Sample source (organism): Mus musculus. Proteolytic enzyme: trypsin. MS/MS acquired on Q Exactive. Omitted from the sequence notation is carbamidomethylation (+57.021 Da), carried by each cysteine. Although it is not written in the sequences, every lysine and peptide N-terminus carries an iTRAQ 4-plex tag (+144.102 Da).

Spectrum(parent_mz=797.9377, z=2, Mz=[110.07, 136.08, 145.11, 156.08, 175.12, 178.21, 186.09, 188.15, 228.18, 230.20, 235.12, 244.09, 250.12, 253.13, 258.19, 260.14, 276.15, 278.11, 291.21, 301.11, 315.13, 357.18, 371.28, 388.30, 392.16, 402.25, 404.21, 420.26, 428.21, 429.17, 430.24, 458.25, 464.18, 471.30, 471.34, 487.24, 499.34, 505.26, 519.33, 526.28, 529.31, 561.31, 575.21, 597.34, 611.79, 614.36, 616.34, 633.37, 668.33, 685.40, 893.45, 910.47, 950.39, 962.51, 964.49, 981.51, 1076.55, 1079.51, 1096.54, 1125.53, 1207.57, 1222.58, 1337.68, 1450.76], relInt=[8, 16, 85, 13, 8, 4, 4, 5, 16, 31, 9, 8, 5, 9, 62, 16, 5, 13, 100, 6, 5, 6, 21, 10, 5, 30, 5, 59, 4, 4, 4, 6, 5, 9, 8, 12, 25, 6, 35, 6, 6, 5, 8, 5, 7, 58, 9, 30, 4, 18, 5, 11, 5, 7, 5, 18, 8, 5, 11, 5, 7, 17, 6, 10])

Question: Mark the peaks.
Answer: 291.21 y1 +K, 420.26 y2 +E, 519.33 y3 +V, 633.37 y4 +N, 910.47 y6 +NY, 981.51 y7 +A, 1096.54 y8 +D, 1337.68 y10 +LQ, 258.19 b1 +L, 371.28 b2 +L, 499.34 b3 +Q, 614.36 b4 +D, 685.40 b5 +A, 962.51 b7 +NY, 1076.55 b8 +N, 402.25 y2-H2O, 616.34 y4-NH3, 893.45 y6-NH3, 964.49 y7-NH3, 1079.51 y8-NH3, 1207.57 y9-NH3, 597.34 b4-NH3, 230.20 a1, 471.34 a3, 186.09 internal AN, 244.09 internal QD, 250.12 internal NY-CO, 278.11 internal NY, 301.11 internal DAN, 315.13 internal QDA, 357.18 internal LQD, 392.16 internal NYN, 428.21 internal LQDA, 429.17 internal QDAN, 464.18 internal DANY, 136.08 Imm-Y, 145.11 whole tag

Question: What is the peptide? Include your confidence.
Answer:
  LLQDANYNVEK - 99%